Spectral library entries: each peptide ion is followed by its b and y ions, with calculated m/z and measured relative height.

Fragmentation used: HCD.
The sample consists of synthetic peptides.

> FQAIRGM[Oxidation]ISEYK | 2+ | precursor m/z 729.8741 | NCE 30
310.176: I = 1.00 y2
1149.572: I = 0.52 b10
147.113: I = 0.46 y1
276.134: I = 0.24 b2
526.251: I = 0.15 y4
1312.635: I = 0.14 b11
347.171: I = 0.12 b3
656.340: I = 0.10 y11++
616.357: I = 0.08 b5
1183.614: I = 0.08 y10
1020.530: I = 0.08 b9
933.497: I = 0.08 b8
575.290: I = 0.07 b10++
656.821: I = 0.06 b11++
820.413: I = 0.06 b7
439.219: I = 0.05 y3
843.392: I = 0.03 y7
467.252: I = 0.02 b8++
639.335: I = 0.02 y5

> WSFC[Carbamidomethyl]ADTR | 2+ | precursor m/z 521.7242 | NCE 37
276.167: I = 1.00 y2
856.362: I = 0.30 y7
622.261: I = 0.24 y5
769.330: I = 0.23 y6
462.231: I = 0.12 y4
175.119: I = 0.10 y1
391.194: I = 0.07 y3
274.119: I = 0.06 b2
311.634: I = 0.02 y5++
421.187: I = 0.01 b3
385.169: I = 0.01 y6++
581.218: I = 0.01 b4

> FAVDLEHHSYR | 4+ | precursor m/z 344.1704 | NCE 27
528.747: I = 1.00 y8++
562.273: I = 0.49 y4
350.170: I = 0.37 y5++
471.233: I = 0.26 y7++
175.119: I = 0.25 y1
425.214: I = 0.24 y3
699.332: I = 0.16 y5
414.691: I = 0.14 y6++
578.281: I = 0.13 y9++
219.113: I = 0.12 b2
281.640: I = 0.10 y4++
828.375: I = 0.07 y6
338.182: I = 0.06 y2
433.208: I = 0.05 b4
385.856: I = 0.02 y9+++
318.181: I = 0.02 b3
352.833: I = 0.01 y8+++
213.111: I = 0.01 y3++

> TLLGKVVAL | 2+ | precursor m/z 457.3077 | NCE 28
699.476: I = 1.00 y7
215.139: I = 0.80 b2
586.392: I = 0.46 y6
132.102: I = 0.21 y1
203.139: I = 0.18 y2
711.476: I = 0.12 b7
782.513: I = 0.11 b8
612.408: I = 0.09 b6
328.223: I = 0.05 b3
350.242: I = 0.04 y7++
529.371: I = 0.04 y5
513.340: I = 0.03 b5
812.560: I = 0.02 y8
406.784: I = 0.02 y8++
401.276: I = 0.02 y4
302.207: I = 0.01 y3
391.760: I = 0.01 b8++

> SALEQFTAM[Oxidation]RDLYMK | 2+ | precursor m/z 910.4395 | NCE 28
278.153: I = 1.00 y2
554.301: I = 0.73 y4
147.113: I = 0.61 y1
441.217: I = 0.59 y3
401.203: I = 0.58 b4
710.342: I = 0.27 y11++
272.160: I = 0.27 b3
1542.726: I = 0.25 b13
1266.578: I = 0.25 b11
771.867: I = 0.23 b13++
690.335: I = 0.22 b12++
1144.549: I = 0.21 y9
676.330: I = 0.20 b6
633.793: I = 0.19 b11++
159.076: I = 0.11 b2

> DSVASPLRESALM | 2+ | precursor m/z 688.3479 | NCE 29
916.492: I = 1.00 y8
1113.553: I = 0.78 b11
1003.524: I = 0.70 y9
1074.561: I = 0.61 y10
263.142: I = 0.42 y2
302.135: I = 0.39 b3
150.058: I = 0.36 y1
373.172: I = 0.30 b4
1226.638: I = 0.21 b12
203.066: I = 0.15 b2
460.204: I = 0.14 b5
1042.516: I = 0.09 b10
458.750: I = 0.09 y8++
557.280: I = 0.08 b11++
706.355: I = 0.07 y6
521.762: I = 0.07 b10++
826.442: I = 0.05 b8
955.484: I = 0.04 b9
613.822: I = 0.03 b12++
819.439: I = 0.03 y7
502.266: I = 0.03 y9++
670.341: I = 0.03 b7
478.246: I = 0.03 b9++
1173.630: I = 0.02 y11
334.180: I = 0.02 y3
537.784: I = 0.01 y10++
587.318: I = 0.01 y11++
421.212: I = 0.01 y4